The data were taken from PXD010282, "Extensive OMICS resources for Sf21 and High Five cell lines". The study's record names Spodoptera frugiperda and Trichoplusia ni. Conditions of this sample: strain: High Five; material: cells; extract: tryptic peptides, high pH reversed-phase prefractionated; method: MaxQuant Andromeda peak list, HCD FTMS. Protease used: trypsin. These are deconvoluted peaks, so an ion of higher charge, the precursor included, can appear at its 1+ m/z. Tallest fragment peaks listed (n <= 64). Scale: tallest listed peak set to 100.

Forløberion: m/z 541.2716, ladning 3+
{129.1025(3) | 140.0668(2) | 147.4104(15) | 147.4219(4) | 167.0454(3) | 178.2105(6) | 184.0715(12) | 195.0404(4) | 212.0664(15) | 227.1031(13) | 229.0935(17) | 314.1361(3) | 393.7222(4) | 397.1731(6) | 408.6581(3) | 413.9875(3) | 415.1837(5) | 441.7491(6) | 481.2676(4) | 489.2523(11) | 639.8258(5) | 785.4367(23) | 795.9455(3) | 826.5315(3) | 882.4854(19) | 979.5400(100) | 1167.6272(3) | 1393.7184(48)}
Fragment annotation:
489.2523 y4
785.4367 y7 +PAK
882.4854 y8 +P
441.7491 y8^2
979.5400 y9 +P
1167.6272 y11 +ST
1393.7184 y13 +PE
229.0935 b2 +NN
129.1025 y1-H2O
639.8258 y12-H2O^2
212.0664 b2-NH3
227.1031 int(PE)
314.1361 int(PES)
415.1837 int(PEST)
Matches: {"NNPESTPPPAKPNMK": "90%"}
PTMs: none; Elemental formula: C69H112N20O23S; Theoretical neutral mass: 1620.7930 Da; Precursor error: -0.0 ppm; Intensity explained: 78%; Bond coverage: 6 of 14; Protein: Uncharacterized protein LOC113502492 isoform X1 (LOC113502492, A0A7E5WGP8); Position in protein: 213-227; Measured neutral mass: 1620.793 Da; Order not fixed by the main ion series: P3-E4, S5-T6, P9-K11, P12-K15